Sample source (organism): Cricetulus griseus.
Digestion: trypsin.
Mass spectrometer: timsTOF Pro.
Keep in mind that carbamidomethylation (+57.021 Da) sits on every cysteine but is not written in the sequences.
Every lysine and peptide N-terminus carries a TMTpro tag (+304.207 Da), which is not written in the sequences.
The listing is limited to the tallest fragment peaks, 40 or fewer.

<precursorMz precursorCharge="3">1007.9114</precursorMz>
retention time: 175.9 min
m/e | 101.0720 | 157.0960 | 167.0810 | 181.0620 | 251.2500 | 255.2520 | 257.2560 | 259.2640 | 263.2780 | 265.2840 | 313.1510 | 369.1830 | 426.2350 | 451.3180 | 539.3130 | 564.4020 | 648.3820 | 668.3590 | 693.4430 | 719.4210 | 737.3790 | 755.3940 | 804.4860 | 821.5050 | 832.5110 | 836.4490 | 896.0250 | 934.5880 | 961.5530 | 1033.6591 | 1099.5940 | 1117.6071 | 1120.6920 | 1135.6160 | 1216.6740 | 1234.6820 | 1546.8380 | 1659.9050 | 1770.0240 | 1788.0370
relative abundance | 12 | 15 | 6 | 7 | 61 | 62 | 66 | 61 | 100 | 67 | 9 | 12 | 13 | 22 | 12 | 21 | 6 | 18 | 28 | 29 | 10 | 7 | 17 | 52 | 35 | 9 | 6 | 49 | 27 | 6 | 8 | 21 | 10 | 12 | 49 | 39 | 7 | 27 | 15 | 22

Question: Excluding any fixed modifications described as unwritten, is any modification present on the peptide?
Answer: No, none.

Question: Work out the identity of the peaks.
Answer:
101.07	immonium Q
313.15	int. PSQ
426.24	int. PSQL
451.32	y1
564.40	y2
648.38	b3
668.36	int. PSQLLE
693.44	y3
719.42	b4
804.49	y4-NH3
821.51	y4
832.51	b5
934.59	y5
961.55	b6
1033.66	y6
1117.61	b8-H2O
1120.69	y7
1135.62	b8
1216.67	b9-H2O
1234.68	b9
1546.84	b12
1659.91	b13
1770.02	y13-H2O
1788.04	y13

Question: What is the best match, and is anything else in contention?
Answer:
- EITAIESSVPSQLLESVLQELK (99%)

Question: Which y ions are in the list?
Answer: y1, y2, y3, y4, y5, y6, y7 and y13.

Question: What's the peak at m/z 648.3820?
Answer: m/z 648.3820 is due to b3, that is, the first 3 residues (EIT), charge 1+.

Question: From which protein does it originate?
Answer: Nuclear pore complex protein Nup155 (Nup155, A0A8C2N6I4), residues 695 to 716.

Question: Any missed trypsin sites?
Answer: None were missed.